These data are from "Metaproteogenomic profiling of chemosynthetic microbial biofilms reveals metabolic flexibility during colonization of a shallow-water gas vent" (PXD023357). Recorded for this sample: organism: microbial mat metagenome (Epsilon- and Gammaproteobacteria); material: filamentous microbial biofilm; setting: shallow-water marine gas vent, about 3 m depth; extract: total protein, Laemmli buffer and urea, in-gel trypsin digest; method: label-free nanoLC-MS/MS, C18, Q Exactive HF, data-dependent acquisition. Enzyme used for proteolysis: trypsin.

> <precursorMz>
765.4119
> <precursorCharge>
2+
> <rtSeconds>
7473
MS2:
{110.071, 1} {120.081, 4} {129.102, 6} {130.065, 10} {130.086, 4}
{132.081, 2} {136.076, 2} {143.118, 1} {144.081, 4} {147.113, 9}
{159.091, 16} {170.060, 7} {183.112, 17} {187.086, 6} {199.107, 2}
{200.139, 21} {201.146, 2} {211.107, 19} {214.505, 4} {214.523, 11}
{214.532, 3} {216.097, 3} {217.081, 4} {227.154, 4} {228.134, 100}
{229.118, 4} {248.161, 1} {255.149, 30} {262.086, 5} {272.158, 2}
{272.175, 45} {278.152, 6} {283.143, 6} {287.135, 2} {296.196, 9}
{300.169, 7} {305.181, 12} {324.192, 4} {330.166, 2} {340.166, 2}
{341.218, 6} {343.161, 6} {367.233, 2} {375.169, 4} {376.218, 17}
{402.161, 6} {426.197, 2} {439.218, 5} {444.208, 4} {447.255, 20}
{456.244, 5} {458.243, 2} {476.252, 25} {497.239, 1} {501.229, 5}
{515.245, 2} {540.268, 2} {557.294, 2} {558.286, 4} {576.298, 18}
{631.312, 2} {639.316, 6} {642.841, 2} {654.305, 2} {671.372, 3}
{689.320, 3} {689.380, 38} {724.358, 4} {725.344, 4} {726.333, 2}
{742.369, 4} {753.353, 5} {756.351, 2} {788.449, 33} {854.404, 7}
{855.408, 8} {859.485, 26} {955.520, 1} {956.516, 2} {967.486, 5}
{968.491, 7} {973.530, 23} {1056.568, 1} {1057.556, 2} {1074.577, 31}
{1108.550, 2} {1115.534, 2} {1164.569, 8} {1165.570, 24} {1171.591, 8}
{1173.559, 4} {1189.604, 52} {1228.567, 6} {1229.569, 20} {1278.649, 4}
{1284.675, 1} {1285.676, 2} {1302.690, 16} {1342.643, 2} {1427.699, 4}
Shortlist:
1. LNIDTNAVLEAAGTK: 0.99
Modified residues: none; Error: -0.3 ppm; Explained intensity: 59%; Bond coverage: 13 of 14; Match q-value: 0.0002
Fragment matches: y_1-18 at 129.102, y_1-17 at 130.086, y_1 at 147.113, a_2 at 200.139, b_2-17 at 211.107, internal TN at 216.097, internal DT at 217.081, b_2 at 228.134, internal ID at 229.118, y_2 at 248.161, internal TNA at 287.135, y_3 at 305.181, b_3-17 at 324.192, internal IDT at 330.166, b_3 at 341.218, internal NID at 343.161, y_4 at 376.218, internal DTNA at 402.161, b_4-17 at 439.218, internal NIDT at 444.208, y_5 at 447.255, b_4 at 456.244, b_5-17 at 540.268, b_5 at 557.294, y_6-18 at 558.286, y_6 at 576.298, y_13-18(2+) at 642.841, b_6-17 at 654.305, y_7-18 at 671.372, y_7 at 689.380, b_7-18 at 724.358, b_7-17 at 725.344, b_7 at 742.369, y_8 at 788.449, y_9 at 859.485, y_10-18 at 955.520, y_10 at 973.530, y_11-18 at 1056.568, y_11-17 at 1057.556, y_11 at 1074.577, y_12-18 at 1171.591, y_12 at 1189.604, y_13-18 at 1284.675, y_13-18+i at 1285.676, y_13 at 1302.690
Apparently also in the isolation window: WLGGM[Oxidation]LTNYPTMK, 2+, precursor 764.37. Ions: y_2 at 278.152, b_2 at 300.169, y_4 at 476.252, y_5 at 639.316, y_6 at 753.353, y_7 at 854.404, y_8 at 967.486, y_11 at 1228.567